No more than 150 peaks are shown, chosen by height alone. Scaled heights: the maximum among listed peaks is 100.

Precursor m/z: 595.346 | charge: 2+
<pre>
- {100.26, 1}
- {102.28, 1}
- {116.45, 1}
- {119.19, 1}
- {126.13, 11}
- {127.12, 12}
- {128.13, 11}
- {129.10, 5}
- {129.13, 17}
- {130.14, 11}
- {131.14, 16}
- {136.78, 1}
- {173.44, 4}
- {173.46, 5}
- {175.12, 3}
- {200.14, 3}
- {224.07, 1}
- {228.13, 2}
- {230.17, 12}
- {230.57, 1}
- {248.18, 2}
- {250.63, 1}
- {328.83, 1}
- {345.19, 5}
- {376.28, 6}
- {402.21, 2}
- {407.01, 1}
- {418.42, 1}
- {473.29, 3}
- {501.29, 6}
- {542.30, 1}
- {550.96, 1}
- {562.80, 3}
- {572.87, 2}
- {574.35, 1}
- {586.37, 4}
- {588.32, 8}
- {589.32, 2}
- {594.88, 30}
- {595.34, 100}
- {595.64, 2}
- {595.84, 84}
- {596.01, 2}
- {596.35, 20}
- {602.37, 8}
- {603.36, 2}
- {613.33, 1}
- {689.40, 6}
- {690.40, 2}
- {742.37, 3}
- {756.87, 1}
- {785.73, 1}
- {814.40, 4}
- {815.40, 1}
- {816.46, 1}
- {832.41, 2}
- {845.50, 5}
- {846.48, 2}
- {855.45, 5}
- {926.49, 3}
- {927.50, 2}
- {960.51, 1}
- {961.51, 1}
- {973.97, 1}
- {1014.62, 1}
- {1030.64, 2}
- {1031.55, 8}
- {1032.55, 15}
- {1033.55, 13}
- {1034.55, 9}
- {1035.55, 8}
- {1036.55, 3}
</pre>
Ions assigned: reporter at 126.13, reporter at 127.12, reporter at 128.13, reporter at 129.13, reporter at 130.14, reporter at 131.14, intact tag at 230.17, b(1) at 345.19, y(1) at 376.28, b(2) at 402.21, a(3) at 473.29, b(3) at 501.29, b(4) at 588.32, b(4) 13C at 589.32, y(3) at 602.37, y(4) at 689.40, y(4) 13C at 690.40, b(6) at 814.40, b(6) 13C at 815.40, y(6) at 845.50
Candidate: [+229.1629]-DGVSPEK[+229.1629]
Est. probability: 0.95
PTMs: a TMT 6/10/11-plex tag on the N-terminus and a TMT 6/10/11-plex tag on K7
Elemental formula: C46[13C]8H90N10[15N]2O17
Calculated monoisotopic mass: 1188.6756 Da
Explained intensity: 29%
Bond coverage: 5 of 6
Measured neutral mass: 1188.677 Da
Order taken from the database: P5-E6

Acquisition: Sample organism: Arabidopsis thaliana. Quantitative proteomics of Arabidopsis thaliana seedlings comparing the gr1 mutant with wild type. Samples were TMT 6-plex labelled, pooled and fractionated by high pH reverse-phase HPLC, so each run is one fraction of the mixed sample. Protease for the digest: trypsin. Instrument: Q Exactive; fragmentation: HCD.